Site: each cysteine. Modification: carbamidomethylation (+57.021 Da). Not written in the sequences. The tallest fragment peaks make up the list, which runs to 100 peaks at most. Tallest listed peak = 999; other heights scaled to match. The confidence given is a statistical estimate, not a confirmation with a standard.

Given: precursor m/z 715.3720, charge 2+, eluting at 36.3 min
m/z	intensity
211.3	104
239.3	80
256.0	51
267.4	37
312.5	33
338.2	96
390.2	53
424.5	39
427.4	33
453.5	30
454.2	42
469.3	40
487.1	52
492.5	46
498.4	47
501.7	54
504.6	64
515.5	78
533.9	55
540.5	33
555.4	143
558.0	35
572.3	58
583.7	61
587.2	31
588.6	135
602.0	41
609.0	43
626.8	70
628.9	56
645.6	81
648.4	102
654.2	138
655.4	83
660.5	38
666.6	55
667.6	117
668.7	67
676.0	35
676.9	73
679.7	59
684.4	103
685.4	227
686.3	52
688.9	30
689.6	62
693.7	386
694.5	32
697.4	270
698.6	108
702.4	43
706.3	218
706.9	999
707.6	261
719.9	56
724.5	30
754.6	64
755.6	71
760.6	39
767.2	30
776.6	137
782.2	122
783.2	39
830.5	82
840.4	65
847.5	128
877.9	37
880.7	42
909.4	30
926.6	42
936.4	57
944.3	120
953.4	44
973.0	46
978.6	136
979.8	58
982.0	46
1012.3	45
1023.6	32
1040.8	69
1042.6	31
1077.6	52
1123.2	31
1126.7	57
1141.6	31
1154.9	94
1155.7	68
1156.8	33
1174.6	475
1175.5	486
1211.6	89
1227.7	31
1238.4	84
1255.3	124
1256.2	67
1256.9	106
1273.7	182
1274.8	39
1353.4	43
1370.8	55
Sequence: RVPVMAGAGSNNTR 0.99
Modified residues: none | Calculated monoisotopic mass: 1428.7256 Da | Precursor error: +2.7 ppm | Explained intensity: 23% | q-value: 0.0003 | Measured neutral mass: 1428.729 Da | Stretches of unproven order: G7-A8, G9-S10, N12-R14
Marked peaks:
239.3	b2-NH3
390.2	y3
555.4	a5
648.4	y6
654.2	b6
702.4	y7-NH3
706.3	prec-H2O^2
776.6	y8
830.5	y9-NH3
847.5	y9
926.6	b10
978.6	y10
979.8	y10 isotope
1023.6	b11-NH3
1077.6	y11
1174.6	y12
1273.7	y13
1274.8	y13 isotope

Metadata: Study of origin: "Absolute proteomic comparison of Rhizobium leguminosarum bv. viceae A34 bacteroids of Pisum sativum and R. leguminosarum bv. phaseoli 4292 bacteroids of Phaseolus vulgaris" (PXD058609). The digest was prepared with trypsin. MS/MS on LTQ Orbitrap, fragmentation by CID. Fragment masses are of low resolution, good to about 0.5 m/z.